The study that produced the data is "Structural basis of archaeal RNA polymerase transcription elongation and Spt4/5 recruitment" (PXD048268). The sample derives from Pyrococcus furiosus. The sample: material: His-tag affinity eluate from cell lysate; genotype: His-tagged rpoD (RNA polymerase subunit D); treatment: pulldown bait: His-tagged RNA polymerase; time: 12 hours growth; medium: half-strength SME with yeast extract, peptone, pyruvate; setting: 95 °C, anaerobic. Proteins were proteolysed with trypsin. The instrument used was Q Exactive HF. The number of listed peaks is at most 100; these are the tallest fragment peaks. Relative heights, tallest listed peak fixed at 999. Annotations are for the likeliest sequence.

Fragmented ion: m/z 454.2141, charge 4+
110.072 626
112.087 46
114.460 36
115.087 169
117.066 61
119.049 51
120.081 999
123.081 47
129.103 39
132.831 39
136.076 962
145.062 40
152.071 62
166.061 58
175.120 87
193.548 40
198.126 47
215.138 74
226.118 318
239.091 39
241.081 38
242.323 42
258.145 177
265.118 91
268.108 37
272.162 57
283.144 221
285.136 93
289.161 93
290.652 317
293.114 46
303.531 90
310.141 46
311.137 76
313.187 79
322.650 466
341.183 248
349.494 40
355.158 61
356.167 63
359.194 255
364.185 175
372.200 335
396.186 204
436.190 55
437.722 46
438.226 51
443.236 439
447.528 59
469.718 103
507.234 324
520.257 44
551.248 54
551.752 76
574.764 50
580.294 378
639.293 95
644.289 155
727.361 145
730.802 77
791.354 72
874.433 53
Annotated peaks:
y1 +R 175.120
y3 +GG 289.161
y4 +M(+15.99) 436.190
y5 +A 507.234
y6 +H 644.289
y6^2 322.650
y7 +F 791.354
y7^2 396.186
y8^2 +F 469.718
y9^2 +Y 551.248
b2 +SG 145.062
b3 +L 258.145
b4 +T 359.194
y4-CH4SO 372.200
y5-CH4SO 443.236
y6-CH4SO 580.294
y6-CH4SO^2 290.652
y7-CH4SO 727.361
y7-CH4SO^2 364.185
y8-CH4SO 874.433
y8-CH4SO^2 437.722
b4-H2O 341.183
a2 117.066
int(PQ-CO) 198.126
int(LT) 215.138
int(PQ) 226.118
int(EY-CO) 265.118
int(GLT) 272.162
int(YF-CO) 283.144
int(FH) 285.136
int(EY) 293.114
int(YF) 311.137
int(PQE) 355.158
immonium H 110.072
immonium R-NH3 112.087
immonium F 120.081
immonium Y 136.076
y8-CH4SO^2 isotope 438.226
Shortlist: {"SGLTPQEYFFHAM(+15.99)GGR": "high, 99%"}
Mods: oxidation on M13 | Chemical formula: C81H116N22O24S | Theoretical neutral mass: 1812.8254 Da | Precursor mass error: +1.1 ppm | Bonds covered: 11 of 15 | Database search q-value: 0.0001 | Precursor neutral mass: 1812.827 Da | Order not shown by the fragments: S1-G2, P5-E7